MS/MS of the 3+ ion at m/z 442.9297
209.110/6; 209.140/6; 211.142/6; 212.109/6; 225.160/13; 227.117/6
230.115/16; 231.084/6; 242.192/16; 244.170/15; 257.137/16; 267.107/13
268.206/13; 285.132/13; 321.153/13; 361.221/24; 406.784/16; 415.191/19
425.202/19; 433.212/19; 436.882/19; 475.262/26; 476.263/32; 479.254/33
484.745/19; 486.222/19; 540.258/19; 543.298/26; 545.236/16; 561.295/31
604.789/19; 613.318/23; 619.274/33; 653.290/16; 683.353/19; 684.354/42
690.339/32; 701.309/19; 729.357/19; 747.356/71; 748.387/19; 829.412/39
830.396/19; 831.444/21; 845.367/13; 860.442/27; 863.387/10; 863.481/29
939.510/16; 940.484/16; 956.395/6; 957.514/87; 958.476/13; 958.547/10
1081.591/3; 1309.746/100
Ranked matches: {"KLKPLGEEERK": 0.99}
PTMs: none
Theoretical neutral mass: 1325.7667 Da
Residues whose order the peaks leave open: K1-L2, E8-K11
Peaks accounted for:
225.160  b2-NH3
415.191  int EER
479.254  y8++
543.298  y9++
561.295  y4
690.339  y5
747.356  y6
860.442  y7

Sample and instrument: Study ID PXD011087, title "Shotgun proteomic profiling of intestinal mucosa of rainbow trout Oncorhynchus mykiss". organism=Oncorhynchus mykiss. Recorded for this sample: material: posterior intestinal mucosa; treatment: Yersinia ruckeri biotype 2 (A7959-11) bath exposure; time: 3 days post exposure; extract: FASP tryptic digest. Protein cleavage by trypsin. The measurements were made on TripleTOF 5600.